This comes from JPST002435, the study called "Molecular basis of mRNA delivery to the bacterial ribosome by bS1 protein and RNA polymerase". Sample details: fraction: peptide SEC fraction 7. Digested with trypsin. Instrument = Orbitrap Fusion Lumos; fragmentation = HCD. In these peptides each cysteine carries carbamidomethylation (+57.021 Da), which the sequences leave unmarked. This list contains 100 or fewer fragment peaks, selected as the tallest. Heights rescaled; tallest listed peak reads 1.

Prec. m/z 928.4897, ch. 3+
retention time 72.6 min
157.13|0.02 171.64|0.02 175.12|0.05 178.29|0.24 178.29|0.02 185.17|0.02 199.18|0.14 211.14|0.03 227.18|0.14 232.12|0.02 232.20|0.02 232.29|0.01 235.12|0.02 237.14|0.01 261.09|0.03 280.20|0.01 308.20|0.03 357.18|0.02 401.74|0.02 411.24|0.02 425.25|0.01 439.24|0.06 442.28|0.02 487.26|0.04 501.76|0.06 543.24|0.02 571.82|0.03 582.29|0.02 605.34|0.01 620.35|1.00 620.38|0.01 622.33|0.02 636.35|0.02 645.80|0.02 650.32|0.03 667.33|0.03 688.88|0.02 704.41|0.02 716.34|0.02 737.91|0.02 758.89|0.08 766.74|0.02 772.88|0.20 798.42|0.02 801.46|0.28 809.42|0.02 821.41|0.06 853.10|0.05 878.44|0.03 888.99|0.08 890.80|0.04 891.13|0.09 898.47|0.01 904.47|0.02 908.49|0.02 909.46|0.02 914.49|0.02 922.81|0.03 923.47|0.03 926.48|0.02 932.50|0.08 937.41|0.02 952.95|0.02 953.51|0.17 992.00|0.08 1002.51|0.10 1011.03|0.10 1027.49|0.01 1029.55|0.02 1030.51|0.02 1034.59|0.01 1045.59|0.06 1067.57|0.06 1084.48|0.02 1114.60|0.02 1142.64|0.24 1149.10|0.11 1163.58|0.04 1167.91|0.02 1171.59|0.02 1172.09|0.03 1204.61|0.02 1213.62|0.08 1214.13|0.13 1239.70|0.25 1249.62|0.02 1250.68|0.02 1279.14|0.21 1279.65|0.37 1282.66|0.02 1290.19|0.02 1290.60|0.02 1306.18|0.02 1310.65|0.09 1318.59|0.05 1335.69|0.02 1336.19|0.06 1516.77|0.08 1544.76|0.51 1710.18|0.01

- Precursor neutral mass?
  The neutral mass is 2782.447 Da, from (m/z − 1.00728) × 3.

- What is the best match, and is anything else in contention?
  IIMEYLDERFPHPPLMPVYPVAR
Chance of being right: 99%
Alternatives: -

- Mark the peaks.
  175.12 = y1; 199.18 = a2; 211.14 = int(PL); 227.18 = b2; 235.12 = int(PH); 261.09 = int(ME); 308.20 = int(PPL); 425.25 = y4-NH3; 439.24 = int(PPLM); 442.28 = y4; 487.26 = b4; 571.82 = y10²⁺; 582.29 = b9²⁺; 605.34 = y5; 620.35 = y11²⁺; 622.33 = a5; 650.32 = b5; 688.88 = y12²⁺; 704.41 = y6; 772.88 = b12²⁺; 801.46 = y7; 809.42 = y20³⁺; 821.41 = b13²⁺; 853.10 = y21³⁺; 878.44 = b7; 888.99 = y15²⁺; 890.80 = y22³⁺; 891.13 = y22³⁺ iso1; 922.81 = p-NH3³⁺; 926.48 = b15²⁺; 932.50 = y8; 953.51 = y16²⁺; 992.00 = b16²⁺; 1011.03 = y17²⁺; 1045.59 = y9; 1067.57 = y18²⁺; 1142.64 = y10; 1149.10 = y19²⁺; 1163.58 = b9; 1171.59 = b19²⁺; 1172.09 = b19²⁺ iso1; 1204.61 = y20-H2O²⁺; 1213.62 = y20²⁺; 1214.13 = y20²⁺ iso1; 1239.70 = y11; 1279.14 = y21²⁺; 1279.65 = y21²⁺ iso1; 1282.66 = a10; 1310.65 = b10; 1335.69 = y22²⁺; 1336.19 = y22²⁺ iso1; 1516.77 = a12; 1544.76 = b12